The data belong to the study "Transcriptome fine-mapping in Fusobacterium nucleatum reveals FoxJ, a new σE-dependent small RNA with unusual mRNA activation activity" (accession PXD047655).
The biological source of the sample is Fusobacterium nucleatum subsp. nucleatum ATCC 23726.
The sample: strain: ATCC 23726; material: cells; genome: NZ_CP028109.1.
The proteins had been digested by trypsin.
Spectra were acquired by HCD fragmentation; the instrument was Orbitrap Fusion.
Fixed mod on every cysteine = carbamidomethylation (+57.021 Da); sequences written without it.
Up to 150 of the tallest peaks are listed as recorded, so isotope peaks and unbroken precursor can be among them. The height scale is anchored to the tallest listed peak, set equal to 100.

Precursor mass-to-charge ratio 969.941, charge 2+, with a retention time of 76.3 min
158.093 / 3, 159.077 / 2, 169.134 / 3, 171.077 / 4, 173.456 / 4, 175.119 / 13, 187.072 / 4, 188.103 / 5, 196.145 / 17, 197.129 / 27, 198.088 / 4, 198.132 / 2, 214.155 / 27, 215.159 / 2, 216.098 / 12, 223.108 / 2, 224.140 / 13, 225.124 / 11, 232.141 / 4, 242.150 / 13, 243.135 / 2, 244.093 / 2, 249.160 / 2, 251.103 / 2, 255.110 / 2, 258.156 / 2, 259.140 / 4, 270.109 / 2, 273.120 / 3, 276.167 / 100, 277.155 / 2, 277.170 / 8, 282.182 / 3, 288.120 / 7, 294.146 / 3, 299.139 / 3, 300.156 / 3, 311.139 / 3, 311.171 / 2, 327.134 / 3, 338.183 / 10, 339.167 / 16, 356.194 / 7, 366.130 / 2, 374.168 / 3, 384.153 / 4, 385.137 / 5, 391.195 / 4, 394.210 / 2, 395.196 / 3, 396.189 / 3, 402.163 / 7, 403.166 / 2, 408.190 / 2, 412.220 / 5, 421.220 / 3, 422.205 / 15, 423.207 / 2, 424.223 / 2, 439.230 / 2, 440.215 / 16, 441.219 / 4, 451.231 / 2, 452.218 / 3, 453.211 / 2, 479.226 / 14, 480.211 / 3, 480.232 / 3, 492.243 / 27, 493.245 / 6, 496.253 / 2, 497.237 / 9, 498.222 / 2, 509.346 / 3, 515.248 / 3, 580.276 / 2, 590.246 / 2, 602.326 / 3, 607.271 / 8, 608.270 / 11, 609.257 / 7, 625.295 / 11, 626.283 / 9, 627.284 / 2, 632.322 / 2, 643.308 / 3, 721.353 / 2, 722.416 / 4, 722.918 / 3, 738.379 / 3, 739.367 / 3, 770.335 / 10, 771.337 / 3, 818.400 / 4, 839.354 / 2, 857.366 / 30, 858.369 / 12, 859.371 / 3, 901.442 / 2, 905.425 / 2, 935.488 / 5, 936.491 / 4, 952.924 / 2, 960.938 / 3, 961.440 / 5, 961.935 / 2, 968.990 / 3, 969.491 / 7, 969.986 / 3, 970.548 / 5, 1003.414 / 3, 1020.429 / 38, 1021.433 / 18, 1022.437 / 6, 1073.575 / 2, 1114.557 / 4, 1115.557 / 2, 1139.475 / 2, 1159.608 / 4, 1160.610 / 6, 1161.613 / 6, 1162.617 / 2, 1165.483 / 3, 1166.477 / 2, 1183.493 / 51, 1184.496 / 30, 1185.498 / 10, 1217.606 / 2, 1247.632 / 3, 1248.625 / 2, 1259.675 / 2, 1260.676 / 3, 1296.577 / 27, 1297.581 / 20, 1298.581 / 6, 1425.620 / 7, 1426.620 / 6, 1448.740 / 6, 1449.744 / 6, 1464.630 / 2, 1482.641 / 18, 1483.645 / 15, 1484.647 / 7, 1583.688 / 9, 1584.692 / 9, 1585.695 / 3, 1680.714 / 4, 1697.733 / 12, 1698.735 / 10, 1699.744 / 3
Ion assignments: 175.119 y1; 276.167 y2; 391.195 y3; 492.243 y4; 607.271 y5; 770.335 y6; 857.366 y7; 1020.429 y8; 1183.493 y9; 1296.577 y10; 1425.620 y11; 1482.641 y12; 1583.688 y13; 1697.733 y14; 242.150 b2; 356.194 b3; 643.308 b6; 158.093 y1-NH3; 258.156 y2-H2O; 259.140 y2-NH3; 374.168 y3-NH3; 590.246 y5-NH3; 839.354 y7-H2O; 1165.483 y9-H2O; 1464.630 y12-H2O; 1680.714 y14-NH3; 224.140 b2-H2O; 225.124 b2-NH3; 338.183 b3-H2O; 339.167 b3-NH3; 439.230 b4-H2O; 440.215 b4-NH3; 496.253 b5-H2O; 497.237 b5-NH3; 625.295 b6-H2O; 626.283 b6-NH3; 738.379 b7-H2O; 739.367 b7-NH3; 901.442 b8-H2O; 214.155 a2; 960.938 precursor-H2O^2; 159.077 int TG; 187.072 int GE; 188.103 int NT-CO; 198.088 int NT-H2O; 216.098 int NT; 223.108 int YS-CO; 243.135 int EI; 249.160 int IY-CO; 251.103 int YS; 255.110 int NTG-H2O; 270.109 int TGE-H2O; 273.120 int NTG; 277.155 int IY; 288.120 int TGE; 299.139 int YY-CO; 300.156 int GEI; 327.134 int YY; 366.130 int SYD; 402.163 int NTGE; 215.159 a2 13C; 277.170 y2 13C; 403.166 int NTGE 13C; 441.219 b4-NH3 13C; 493.245 y4 13C; 627.284 b6-NH3 13C; 771.337 y6 13C; 858.369 y7 13C; 859.371 y7 13C2; 961.440 precursor-H2O^2 13C; 961.935 precursor-H2O^2 13C2; 1021.433 y8 13C; 1022.437 y8 13C2; 1166.477 y9-H2O 13C; 1184.496 y9 13C; 1185.498 y9 13C2; 1297.581 y10 13C; 1298.581 y10 13C2; 1426.620 y11 13C; 1483.645 y12 13C; 1484.647 y12 13C2; 1584.692 y13 13C; 1585.695 y13 13C2; 1698.735 y14 13C; 1699.744 y14 13C2
Possible identities: {"QLNTGEIYYSYDTDTR": "confident, 99%"}
PTMs: none; Calculated mass: 1937.8643 Da; Backbone bonds with an ion: 14 of 15; Taxon: Fusobacterium nucleatum; Neutral mass: 1937.867 Da; Residues the ladder does not order: Q1-L2